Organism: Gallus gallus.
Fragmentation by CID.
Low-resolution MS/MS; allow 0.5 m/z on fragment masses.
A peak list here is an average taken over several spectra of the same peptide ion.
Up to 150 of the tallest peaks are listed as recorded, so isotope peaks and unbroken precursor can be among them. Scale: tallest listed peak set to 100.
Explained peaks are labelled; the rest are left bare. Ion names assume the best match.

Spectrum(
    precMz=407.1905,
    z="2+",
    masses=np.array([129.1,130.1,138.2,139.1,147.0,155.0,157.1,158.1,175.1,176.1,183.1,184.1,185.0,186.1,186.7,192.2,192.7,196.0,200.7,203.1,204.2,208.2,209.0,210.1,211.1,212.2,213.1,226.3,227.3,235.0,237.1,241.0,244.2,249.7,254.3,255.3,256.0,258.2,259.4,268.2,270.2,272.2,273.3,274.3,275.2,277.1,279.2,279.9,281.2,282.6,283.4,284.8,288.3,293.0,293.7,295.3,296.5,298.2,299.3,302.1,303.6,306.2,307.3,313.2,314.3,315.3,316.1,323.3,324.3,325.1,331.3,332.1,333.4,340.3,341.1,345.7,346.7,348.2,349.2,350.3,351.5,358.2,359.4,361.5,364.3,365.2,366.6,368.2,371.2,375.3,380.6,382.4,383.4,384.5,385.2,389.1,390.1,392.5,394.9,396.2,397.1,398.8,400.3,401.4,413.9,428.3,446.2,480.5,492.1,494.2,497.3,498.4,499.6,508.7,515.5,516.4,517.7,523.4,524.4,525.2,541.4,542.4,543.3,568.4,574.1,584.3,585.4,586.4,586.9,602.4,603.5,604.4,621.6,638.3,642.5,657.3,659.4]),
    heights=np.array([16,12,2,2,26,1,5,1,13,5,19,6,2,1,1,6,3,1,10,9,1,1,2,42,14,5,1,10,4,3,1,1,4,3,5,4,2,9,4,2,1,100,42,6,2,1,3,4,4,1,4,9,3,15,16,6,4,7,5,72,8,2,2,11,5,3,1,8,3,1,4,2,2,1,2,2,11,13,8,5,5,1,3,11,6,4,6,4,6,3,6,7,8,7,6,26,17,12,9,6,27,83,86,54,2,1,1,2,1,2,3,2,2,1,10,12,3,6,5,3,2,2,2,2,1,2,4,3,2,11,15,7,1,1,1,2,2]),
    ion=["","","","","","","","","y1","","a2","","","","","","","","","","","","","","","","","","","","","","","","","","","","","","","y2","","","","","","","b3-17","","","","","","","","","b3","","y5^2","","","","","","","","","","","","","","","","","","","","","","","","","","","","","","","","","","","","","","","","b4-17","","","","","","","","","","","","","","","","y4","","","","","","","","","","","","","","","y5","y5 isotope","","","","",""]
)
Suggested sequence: Q[-17.0265]VSDEPR
Match probability: 0.99
Formula: C33H52N10O14
Share of listed intensity explained: 22%
Bond coverage: 4 of 6